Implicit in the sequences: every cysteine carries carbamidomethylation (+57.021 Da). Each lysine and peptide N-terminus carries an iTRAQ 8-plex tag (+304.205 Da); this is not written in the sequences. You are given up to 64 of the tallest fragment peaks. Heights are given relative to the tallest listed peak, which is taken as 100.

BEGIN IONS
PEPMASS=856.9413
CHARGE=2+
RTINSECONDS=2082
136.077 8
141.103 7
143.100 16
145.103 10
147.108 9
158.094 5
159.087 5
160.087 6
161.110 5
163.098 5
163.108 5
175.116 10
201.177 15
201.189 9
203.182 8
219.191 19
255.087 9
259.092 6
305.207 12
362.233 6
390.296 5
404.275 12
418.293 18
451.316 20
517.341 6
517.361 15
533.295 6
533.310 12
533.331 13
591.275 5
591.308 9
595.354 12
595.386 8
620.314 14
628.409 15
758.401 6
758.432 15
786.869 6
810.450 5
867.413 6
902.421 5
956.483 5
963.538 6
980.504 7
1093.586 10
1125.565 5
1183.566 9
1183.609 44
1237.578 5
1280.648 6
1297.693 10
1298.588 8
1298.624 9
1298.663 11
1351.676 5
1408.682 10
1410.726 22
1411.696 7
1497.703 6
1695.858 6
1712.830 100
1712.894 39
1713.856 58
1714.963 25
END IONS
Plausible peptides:
1. GNDFELIPFGSGR (90%)
Mods: only the fixed ones; Cleavages seen: 6 of 12; Neutral mass: 1711.868 Da
Marked peaks:
- y_1-NH3, 158.094
- y_1, 175.116
- b_1, 362.233
- b_3, 591.308
- y_6, 620.314
- b_5, 867.413
- b_6, 980.504
- b_7, 1093.586
- y_12, 1351.676
- parent, 1712.894

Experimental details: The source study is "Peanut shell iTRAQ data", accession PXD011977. The material is from Arachis hypogaea. Experimental condition: run type: fraction series; material: shell; extract: high-pH reversed-phase peptide fraction; itraq channels: mixed treatment conditions. Cleavage enzyme: trypsin. Instrument | TripleTOF 5600.